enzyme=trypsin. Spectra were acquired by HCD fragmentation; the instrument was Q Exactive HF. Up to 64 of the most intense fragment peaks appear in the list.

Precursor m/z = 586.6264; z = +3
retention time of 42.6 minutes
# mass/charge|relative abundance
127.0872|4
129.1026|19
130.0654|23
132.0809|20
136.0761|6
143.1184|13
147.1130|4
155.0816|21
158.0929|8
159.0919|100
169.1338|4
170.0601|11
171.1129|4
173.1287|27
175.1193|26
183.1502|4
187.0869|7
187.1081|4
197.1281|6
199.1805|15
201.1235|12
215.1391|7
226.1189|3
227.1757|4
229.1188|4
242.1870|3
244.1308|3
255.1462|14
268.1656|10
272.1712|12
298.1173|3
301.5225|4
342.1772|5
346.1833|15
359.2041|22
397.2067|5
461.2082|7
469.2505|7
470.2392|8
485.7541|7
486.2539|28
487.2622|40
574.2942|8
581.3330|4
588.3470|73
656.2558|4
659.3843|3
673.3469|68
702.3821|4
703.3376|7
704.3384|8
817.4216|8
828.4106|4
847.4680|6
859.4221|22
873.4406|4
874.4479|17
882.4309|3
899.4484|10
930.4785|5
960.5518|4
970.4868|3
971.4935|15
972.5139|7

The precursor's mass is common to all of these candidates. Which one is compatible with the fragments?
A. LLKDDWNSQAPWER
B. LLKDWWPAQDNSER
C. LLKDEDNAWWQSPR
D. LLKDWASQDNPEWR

C, peptide LLKDEDNAWWQSPR. How many b and y ions does each candidate match? 2 for A, 2 for B, 9 for C and 2 for D.

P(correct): 99%
Explained peaks: 158.0929: y1-17 | 159.0919: W immonium | 169.1338: b3-18(2+) | 175.1193: y1 | 199.1805: a2 | 227.1757: b2 | 242.1870: internal LK | 244.1308: internal KD | 255.1462: y2-17 | 272.1712: y2 | 342.1772: y3-17 | 359.2041: y3 | 469.2505: y4-18 | 470.2392: y4-17 | 486.2539: internal LKDE | 487.2622: y4 | 581.3330: b5-18 | 673.3469: y5 | 828.4106: b7 | 859.4221: y6 | 899.4484: b8
Probably mixed in: SLPGLEIDGNR, charge 2, m/z 585.81; its peaks: 201.1235: b2 | 346.1833: y3 | 461.2082: y4 | 574.2942: y5 | 703.3376: y6 | 873.4406: y8